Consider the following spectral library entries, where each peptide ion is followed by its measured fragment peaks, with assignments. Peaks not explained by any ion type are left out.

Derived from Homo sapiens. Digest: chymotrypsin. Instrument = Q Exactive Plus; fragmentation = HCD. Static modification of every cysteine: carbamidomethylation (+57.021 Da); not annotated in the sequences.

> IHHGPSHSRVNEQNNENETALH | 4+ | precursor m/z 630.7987
102.055	179 = immonium E
110.072	596 = immonium H
156.077	999 = y1
195.088	104 = internal HG
223.155	150 = a2
226.082	73 = internal NE-H2O
244.093	81 = internal NE
251.150	830 = b2
269.161	268 = y2
275.125	59 = internal HH
340.198	154 = y3
370.199	111 = b10+++
388.209	220 = b3
416.177	48 = internal NETA
441.246	272 = y4
493.911	117 = b13+++
531.926	118 = b14+++
552.278	104 = y5-H2O
569.939	75 = b15+++
570.284	231 = y5
611.814	51 = b11++
612.954	55 = b16+++
613.288	71 = b16+++ isotope
676.335	161 = b12++
684.331	343 = y6
740.362	256 = b13++
757.349	77 = y20+++
788.877	68 = b14-NH3++
795.363	65 = y7-H2O
797.384	307 = b14++
813.373	108 = y7
845.891	87 = b15-NH3++
854.405	168 = b15++
918.925	77 = b16++
927.412	54 = y8
1041.465	47 = y9
Probability: 99%